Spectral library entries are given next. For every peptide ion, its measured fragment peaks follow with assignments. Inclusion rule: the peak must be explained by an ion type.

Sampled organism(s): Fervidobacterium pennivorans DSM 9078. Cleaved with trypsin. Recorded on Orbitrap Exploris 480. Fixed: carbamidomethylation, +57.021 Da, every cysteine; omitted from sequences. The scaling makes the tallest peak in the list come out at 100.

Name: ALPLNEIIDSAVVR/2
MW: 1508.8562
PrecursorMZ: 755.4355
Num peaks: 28
157.133 35 a2+
171.149 9 VV-CO internal
175.119 29 y1+
183.149 84 LP-CO internal
185.129 15 b2+
199.145 9 VV internal
211.144 46 LP internal
216.098 5 NE-CO internal
228.134 10 LN internal
244.093 17 NE internal
270.181 12 AVV internal
282.181 14 b3+
325.187 30 PLN internal
357.174 12 LNE internal
454.229 41 PLNE internal
531.325 33 y5+
567.312 16 PLNEI internal
646.352 38 y6+
654.864 8 y12-NH3++
663.375 33 y12++
759.435 82 y7+
872.520 61 y8+
983.553 5 y9-H2O+
1001.560 37 y9+
1098.574 10 y10-NH3+
1115.603 100 y10+
1228.690 24 y11+
1325.738 28 y12+
ID confidence: 99%

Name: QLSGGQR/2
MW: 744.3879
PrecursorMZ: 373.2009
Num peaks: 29
145.061 8 SG internal
157.109 2 y1-H2O+
158.093 3 y1-NH3+
175.119 17 y1+
186.088 3 GQ internal
201.123 4 LS internal
202.082 1 SGG internal
214.155 22 a2+
224.139 12 b2-H2O+
225.122 6 b2-NH3+
242.150 3 b2+
243.625 2 y5-H2O++
244.118 2 y5-NH3++
252.629 6 y5++
286.151 2 y2-NH3+
303.178 4 y2+
311.171 2 b3-H2O+
312.155 3 b3-NH3+
330.141 3 SGGQ internal
343.174 3 y3-NH3+
360.198 17 y3+
364.196 29 precursor-H2O++
400.193 16 y4-NH3+
417.220 35 y4+
486.244 3 y5-H2O+
487.226 7 y5-NH3+
504.252 100 y5+
600.311 5 y6-NH3+
617.337 11 y6+
ID confidence: 99%

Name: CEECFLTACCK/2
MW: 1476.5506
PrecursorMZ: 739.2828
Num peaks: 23
120.081 21 imm(F)
129.102 46 y1-H2O+
130.086 16 y1-NH3+
133.043 96 a1+
147.113 28 y1+
215.139 16 LT internal
262.086 96 a2+
272.070 16 b2-H2O+
290.080 100 b2+
307.144 54 y2+
308.108 8 CF internal
321.070 10 CC internal
401.113 18 b3-H2O+
419.124 64 b3+
467.173 65 y3+
538.211 65 y4+
579.151 10 b4+
639.257 91 y5+
752.344 69 y6+
899.410 58 y7+
1059.442 46 y8+
1170.474 12 y9-H2O+
1188.484 44 y9+
ID confidence: 99%

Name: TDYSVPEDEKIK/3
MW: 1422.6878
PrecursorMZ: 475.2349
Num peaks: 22
129.102 66 y1-H2O+
130.086 12 y1-NH3+
136.075 73 imm(Y)
147.112 24 y1+
189.086 39 a2+
217.081 45 b2+
260.196 10 y2+
342.127 9 PED internal
348.119 23 DYS-H2O internal
366.128 8 DYS internal
388.290 9 y3+
420.726 9 y7-H2O++
429.730 74 y7++
449.160 12 b4-H2O+
471.170 11 PEDE internal
517.333 8 y4+
599.263 22 PEDEK internal
632.357 22 y5+
712.347 19 precursor++
761.403 21 y6+
858.453 100 y7+
1044.549 8 y9+
ID confidence: 99%